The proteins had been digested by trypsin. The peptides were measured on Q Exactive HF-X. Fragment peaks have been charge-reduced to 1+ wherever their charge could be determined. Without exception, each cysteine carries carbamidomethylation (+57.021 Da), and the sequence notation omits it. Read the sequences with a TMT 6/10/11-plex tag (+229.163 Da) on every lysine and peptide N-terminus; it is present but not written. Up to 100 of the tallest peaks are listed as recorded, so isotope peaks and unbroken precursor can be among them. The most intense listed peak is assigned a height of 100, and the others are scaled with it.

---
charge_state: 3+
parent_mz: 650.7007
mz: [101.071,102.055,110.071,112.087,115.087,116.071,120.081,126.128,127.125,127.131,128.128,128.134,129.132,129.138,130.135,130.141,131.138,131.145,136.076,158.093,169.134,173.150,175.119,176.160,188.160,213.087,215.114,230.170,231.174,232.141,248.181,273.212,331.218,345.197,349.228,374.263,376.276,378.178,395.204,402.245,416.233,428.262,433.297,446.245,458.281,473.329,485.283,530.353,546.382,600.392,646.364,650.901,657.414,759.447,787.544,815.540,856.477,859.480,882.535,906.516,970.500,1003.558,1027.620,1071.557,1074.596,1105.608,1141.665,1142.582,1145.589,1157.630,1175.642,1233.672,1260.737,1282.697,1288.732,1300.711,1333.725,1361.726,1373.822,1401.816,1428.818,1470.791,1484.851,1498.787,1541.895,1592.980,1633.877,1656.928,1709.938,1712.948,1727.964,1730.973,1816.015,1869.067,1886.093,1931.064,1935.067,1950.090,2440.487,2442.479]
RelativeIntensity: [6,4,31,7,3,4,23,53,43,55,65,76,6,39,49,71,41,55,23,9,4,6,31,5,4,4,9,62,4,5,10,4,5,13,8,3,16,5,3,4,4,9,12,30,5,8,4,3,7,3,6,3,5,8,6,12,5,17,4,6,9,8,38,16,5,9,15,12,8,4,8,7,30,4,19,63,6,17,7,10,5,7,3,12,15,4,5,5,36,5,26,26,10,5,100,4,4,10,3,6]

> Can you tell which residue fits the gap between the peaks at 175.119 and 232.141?
For a gap of 57.022, the match is glycine (G), with residue mass 57.021.

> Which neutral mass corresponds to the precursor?
1949.080 Da, obtained as 3 × (m/z − 1.00728).

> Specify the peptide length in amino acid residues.
It contains 13 residues.

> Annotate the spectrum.
175.119 y1 | 232.141 y2 | 402.245 y4 | 345.197 b1 | 458.281 b2 | 815.540 b3 | 1027.620 b5 | 1141.665 b6 | 1288.732 b7 | 1401.816 b8 | 158.093 y1-NH3 | 215.114 y2-NH3 | 485.283 y5-CH4SO | 859.480 y8-CH4SO | 1071.557 y10-CH4SO | 1428.818 y11-CH4SO | 1541.895 y12-CH4SO | 1484.851 b9-CH4SO | 787.544 a3 | 1260.737 a7 | 1373.822 a8 | 1950.090 precursor | 112.087 imm(R-NH3) | 120.081 imm(F) | 230.170 intact tag | 126.128 reporter ion | 127.125 reporter ion | 127.131 reporter ion | 128.128 reporter ion | 128.134 reporter ion | 129.132 reporter ion | 129.138 reporter ion | 130.135 reporter ion | 130.141 reporter ion | 131.138 reporter ion | 131.145 reporter ion | 231.174 intact tag isotope

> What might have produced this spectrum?
DIKPDNFLM(ox)GIGR
Estimated confidence: 0.99
Runners-up: none

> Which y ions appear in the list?
y1, y2 and y4.

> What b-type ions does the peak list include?
b1, b2, b3, b5, b6, b7 and b8.